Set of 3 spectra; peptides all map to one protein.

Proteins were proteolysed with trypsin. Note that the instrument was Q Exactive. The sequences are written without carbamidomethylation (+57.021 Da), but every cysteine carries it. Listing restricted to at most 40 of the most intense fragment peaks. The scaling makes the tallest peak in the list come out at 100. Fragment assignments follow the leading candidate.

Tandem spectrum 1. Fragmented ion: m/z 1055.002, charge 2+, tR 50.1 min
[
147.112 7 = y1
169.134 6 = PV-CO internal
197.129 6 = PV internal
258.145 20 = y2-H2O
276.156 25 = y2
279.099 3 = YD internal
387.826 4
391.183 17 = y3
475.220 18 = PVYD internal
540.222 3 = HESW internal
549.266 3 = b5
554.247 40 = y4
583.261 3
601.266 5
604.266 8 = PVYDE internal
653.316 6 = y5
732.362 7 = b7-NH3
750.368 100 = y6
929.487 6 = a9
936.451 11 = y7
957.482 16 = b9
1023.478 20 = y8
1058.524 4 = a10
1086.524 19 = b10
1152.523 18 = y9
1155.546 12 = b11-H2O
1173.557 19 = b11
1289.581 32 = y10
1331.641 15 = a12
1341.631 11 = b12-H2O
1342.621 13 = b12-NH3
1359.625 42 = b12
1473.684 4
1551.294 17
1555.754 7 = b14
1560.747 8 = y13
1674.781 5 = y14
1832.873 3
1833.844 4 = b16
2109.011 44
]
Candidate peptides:
- LGYTNSIAHESWPVYDEK [0.99]

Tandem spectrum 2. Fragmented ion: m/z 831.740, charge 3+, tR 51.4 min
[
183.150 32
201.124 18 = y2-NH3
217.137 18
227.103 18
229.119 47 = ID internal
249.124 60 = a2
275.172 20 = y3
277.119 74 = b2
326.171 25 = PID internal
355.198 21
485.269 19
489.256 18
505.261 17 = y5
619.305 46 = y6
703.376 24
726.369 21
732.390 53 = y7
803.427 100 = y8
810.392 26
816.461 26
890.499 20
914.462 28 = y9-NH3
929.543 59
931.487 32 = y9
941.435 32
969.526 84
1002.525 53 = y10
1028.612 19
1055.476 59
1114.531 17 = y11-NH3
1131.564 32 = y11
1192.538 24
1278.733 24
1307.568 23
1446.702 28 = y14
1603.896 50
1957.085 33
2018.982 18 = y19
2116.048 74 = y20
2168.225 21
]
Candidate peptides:
- FETPIDTDKSDLEAQALNTEGAK [0.99]

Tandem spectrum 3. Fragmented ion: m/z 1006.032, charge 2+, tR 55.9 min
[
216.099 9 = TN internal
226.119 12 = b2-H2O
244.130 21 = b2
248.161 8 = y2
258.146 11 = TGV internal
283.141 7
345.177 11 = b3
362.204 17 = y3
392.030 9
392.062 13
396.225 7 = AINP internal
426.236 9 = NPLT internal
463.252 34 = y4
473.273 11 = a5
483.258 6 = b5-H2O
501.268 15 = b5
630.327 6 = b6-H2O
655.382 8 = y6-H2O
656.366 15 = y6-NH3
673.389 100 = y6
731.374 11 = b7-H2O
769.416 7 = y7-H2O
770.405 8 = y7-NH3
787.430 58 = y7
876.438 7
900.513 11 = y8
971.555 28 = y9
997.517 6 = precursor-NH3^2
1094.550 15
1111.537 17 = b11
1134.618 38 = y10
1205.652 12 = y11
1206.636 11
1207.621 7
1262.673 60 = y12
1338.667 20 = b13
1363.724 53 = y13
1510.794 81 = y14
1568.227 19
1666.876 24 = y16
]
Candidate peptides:
- DKTGVFTGAYAINPLTNTK [0.99]

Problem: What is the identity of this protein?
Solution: Leucine--tRNA ligase (leuS, A0AAE6M7K1, Treponema phagedenis).

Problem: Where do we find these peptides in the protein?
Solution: DKTGVFTGAYAINPLTNTK (315-333), LGYTNSIAHESWPVYDEK (777-794), FETPIDTDKSDLEAQALNTEGAK (815-837).

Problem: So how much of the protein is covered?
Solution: Sequence coverage is 7% (60 of 861 residues).